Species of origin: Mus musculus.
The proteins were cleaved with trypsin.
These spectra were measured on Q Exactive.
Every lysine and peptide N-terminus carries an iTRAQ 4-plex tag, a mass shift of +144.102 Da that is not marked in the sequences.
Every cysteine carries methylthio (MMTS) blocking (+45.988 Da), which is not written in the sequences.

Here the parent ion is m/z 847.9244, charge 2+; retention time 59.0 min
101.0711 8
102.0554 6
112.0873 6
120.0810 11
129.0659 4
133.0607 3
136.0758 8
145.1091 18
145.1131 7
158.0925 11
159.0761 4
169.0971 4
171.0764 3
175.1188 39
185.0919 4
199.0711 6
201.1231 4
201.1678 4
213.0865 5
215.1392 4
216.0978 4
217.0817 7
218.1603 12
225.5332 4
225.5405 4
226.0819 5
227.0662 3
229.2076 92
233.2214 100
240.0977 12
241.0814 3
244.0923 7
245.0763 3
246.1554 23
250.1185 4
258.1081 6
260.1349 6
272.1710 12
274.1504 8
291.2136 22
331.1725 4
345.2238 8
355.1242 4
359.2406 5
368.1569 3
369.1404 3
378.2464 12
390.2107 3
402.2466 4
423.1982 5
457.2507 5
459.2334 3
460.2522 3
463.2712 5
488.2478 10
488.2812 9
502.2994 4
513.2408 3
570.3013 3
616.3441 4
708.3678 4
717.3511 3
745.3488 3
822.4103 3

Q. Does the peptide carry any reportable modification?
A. No.

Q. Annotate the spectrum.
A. 175.1188 (y1 +R) | 345.2238 (y3 +VA) | 708.3678 (y6 +FSE) | 822.4103 (y7 +N) | 246.1554 (b1 +T) | 359.2406 (b2 +L) | 488.2812 (b3 +E) | 616.3441 (b4 +Q) | 158.0925 (y1-NH3) | 218.1603 (a1) | 101.0711 (imm(Q)) | 102.0554 (imm(E)) | 112.0873 (imm(R-NH3)) | 120.0810 (imm(F)) | 145.1091 (tag ion)

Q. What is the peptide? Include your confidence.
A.
  TLEQQENFSEVAR	0.99